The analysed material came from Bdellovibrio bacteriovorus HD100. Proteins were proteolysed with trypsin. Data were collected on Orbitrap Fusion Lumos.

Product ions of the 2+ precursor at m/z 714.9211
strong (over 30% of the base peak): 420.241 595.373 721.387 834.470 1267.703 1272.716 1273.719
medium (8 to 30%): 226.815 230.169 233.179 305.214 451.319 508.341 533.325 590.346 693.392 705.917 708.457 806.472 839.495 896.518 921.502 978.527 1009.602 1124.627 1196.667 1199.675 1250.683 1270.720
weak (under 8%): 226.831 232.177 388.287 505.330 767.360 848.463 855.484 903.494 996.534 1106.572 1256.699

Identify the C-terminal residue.
Lysine (K)

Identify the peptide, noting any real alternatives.
(tmtpro)-DIGMLSGK(tmtpro) (prob. 99%)

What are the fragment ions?
305.214 -> intact tag | 420.241 -> b_1 | 451.319 -> y_1 | 505.330 -> a_2 | 508.341 -> y_2 | 533.325 -> b_2 | 590.346 -> b_3 | 595.373 -> y_3 | 693.392 -> a_4 | 705.917 -> precursor-H2O(2+) | 708.457 -> y_4 | 721.387 -> b_4 | 806.472 -> a_5 | 834.470 -> b_5 | 839.495 -> y_5 | 896.518 -> y_6 | 903.494 -> b_6-H2O | 921.502 -> b_6 | 978.527 -> b_7 | 1009.602 -> y_7